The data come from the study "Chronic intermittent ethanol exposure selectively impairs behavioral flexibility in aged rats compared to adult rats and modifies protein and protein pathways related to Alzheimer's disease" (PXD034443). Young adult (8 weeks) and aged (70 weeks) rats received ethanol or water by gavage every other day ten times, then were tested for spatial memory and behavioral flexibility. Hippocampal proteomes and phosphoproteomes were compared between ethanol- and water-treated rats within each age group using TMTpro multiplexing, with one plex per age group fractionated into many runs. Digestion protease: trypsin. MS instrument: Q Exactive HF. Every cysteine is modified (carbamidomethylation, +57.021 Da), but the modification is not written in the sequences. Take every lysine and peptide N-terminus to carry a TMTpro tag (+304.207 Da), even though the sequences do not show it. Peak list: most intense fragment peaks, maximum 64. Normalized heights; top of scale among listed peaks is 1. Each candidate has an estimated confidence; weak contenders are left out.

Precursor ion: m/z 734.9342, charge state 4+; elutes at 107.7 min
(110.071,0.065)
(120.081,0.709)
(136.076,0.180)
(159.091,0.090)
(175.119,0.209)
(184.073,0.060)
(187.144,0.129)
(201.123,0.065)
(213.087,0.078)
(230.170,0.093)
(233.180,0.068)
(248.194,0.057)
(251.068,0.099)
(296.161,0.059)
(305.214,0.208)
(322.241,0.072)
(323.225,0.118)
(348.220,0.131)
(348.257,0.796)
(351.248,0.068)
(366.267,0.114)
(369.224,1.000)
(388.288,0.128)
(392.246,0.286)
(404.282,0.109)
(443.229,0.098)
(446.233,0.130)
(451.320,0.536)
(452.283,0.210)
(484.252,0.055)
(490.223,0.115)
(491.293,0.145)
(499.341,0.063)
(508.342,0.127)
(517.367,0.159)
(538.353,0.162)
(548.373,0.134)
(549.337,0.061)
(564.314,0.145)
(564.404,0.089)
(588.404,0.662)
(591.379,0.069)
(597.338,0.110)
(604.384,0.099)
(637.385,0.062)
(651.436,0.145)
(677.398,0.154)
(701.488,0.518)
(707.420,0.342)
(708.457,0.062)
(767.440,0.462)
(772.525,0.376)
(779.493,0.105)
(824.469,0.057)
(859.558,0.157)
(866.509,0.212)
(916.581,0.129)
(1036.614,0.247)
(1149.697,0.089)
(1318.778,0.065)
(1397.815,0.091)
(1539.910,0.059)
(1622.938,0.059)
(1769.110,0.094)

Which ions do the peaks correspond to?
175.12	y1 +R
369.22	y3 +PP
484.25	y4 +D
597.34	y5 +I
767.44	y7 +GI
866.51	y8 +V
1036.61	y10 +GL
1149.70	y11 +L
1397.82	y13 +TF
404.28	b1 +V
517.37	b2 +L
588.40	b3 +A
701.49	b4 +L
772.53	b5 +A
859.56	b6 +S
916.58	b7 +G
1539.91	b13
1622.94	b14-H2O
213.09	internal PD
120.08	imm. F
305.21	whole tag

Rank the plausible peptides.
VLALASGPDLGQLTFLGLVGIIDPPR
P(correct): 99%